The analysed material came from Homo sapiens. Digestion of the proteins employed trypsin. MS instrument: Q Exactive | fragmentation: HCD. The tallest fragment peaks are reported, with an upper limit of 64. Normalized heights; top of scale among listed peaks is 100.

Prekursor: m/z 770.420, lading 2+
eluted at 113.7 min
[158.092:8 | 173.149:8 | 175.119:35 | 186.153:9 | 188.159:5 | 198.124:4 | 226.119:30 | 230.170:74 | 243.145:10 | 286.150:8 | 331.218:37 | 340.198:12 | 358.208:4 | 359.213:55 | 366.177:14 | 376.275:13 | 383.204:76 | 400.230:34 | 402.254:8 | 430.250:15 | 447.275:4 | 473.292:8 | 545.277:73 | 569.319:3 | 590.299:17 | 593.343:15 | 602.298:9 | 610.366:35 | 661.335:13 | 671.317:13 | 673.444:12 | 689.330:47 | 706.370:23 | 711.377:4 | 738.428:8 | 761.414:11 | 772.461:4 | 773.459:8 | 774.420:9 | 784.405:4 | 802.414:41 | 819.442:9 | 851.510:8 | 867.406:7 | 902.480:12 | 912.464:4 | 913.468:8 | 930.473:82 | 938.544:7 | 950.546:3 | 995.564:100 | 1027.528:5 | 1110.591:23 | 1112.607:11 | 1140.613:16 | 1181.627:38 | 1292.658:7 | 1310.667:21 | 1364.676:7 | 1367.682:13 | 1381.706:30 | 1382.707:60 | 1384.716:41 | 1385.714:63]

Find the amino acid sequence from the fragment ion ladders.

Since the precursor at m/z 770.420 has charge 2+, its neutral mass is 1538.825 Da.

Take water plus a proton (19.018) as the start and read the y series from the C-terminus:
y1 175.119: +156.101 = R
y3 400.230: +225.111 = possibly P + Q (order not shown)
y5 610.366: +210.136 = possibly L/I + P (order not shown)
y6 738.428: +128.062 = Q
y7 851.510: +113.082 = L/I
y8 938.544: +87.034 = S
y9 995.564: +57.020 = G
y10 1110.591: +115.027 = D
y11 1181.627: +71.036 = A
From the last y ion to the whole peptide (MH+): 358.21 = E with the terminal +229.16

The b series is read from the N-terminus and starts from a proton (1.007):
b1 359.213: +358.206 = E with the terminal +229.16
b2 430.250: +71.037 = A
b3 545.277: +115.027 = D
b4 602.298: +57.021 = G
b5 689.330: +87.032 = S
b6 802.414: +113.084 = L/I
b7 930.473: +128.059 = Q
b8 1027.528: +97.055 = P
b9 1140.613: +113.085 = L/I
Final b -> MH+ less water: 381.21 = an open gap

These steps get as far as (+229.16)-EADGSLQPL{225.111}R, leaving the gaps open. Mass does not tell L from I, so L stands for either.

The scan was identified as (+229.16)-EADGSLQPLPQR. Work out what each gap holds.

PQ accounts for the 225.111 gap (calc. 225.111).
Calculated mass 1538.826 Da; observed 1538.825 Da.

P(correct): 99%
Peaks accounted for: 158.09 is y1-NH3; 175.12 is y1; 198.12 is int QP-CO; 226.12 is int QP; 230.17 is tag ion; 286.15 is y2-NH3; 331.22 is a1; 359.21 is b1; 383.20 is y3-NH3; 400.23 is y3; 402.25 is a2; 430.25 is b2; 545.28 is b3; 593.34 is y5-NH3; 602.30 is b4; 610.37 is y5; 661.34 is a5; 671.32 is b5-H2O; 689.33 is b5; 738.43 is y6; 761.41 is parent-H2O(2+); 774.42 is a6; 784.41 is b6-H2O; 802.41 is b6; 851.51 is y7; 902.48 is a7; 912.46 is b7-H2O; 930.47 is b7; 938.54 is y8; 995.56 is y9; 1027.53 is b8; 1110.59 is y10; 1112.61 is a9; 1140.61 is b9; 1181.63 is y11